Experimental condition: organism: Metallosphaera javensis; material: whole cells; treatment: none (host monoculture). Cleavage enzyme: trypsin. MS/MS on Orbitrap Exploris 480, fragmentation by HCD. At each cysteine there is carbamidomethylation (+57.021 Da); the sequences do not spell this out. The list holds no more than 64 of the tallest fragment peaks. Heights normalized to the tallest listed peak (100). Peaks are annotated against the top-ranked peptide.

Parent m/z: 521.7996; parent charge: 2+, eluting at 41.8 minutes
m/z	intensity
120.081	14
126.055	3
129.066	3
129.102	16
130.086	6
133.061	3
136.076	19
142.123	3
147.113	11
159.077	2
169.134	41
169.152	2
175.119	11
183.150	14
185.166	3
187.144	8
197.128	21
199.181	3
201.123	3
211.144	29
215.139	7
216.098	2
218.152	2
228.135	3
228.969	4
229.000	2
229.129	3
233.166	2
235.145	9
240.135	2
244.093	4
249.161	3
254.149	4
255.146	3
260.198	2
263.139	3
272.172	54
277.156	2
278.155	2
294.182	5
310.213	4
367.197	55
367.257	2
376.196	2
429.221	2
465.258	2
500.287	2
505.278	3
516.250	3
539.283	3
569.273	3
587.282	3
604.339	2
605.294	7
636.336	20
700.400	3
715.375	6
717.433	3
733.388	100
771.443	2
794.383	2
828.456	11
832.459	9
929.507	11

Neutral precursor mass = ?
The value is 1041.585 Da, the product of (m/z − 1.00728) and 2.

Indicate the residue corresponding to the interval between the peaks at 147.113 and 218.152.
It works out to 71.039, which fits alanine (A) (residue mass 71.037).

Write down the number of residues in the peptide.
Residue count: 10.

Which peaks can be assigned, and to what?
147.11,y1 +K
218.15,y2 +A
539.28,y5 +SFS
636.34,y6 +P
733.39,y7 +P
367.20,y7(2+)
832.46,y8 +V
929.51,y9 +P
465.26,y9(2+)
211.14,b2 +IP
310.21,b3 +V
129.10,y1-H2O
130.09,y1-NH3
201.12,y2-NH3
715.38,y7-H2O
183.15,a2
159.08,int(SA)
169.13,int(PV-CO)
197.13,int(PV)
294.18,int(PVP)
587.28,int(PPSFSA)
120.08,immonium F

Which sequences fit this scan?
IPVPPSFSAK [confident]

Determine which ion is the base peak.
m/z 733.388 is y7: the last 7 residues (PPSFSAK), charge 1+.

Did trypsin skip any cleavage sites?
It has none.

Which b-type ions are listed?
b2 and b3.

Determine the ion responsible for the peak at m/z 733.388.
Identity of m/z 733.388: y7 - the last 7 residues (PPSFSAK), charge 1+.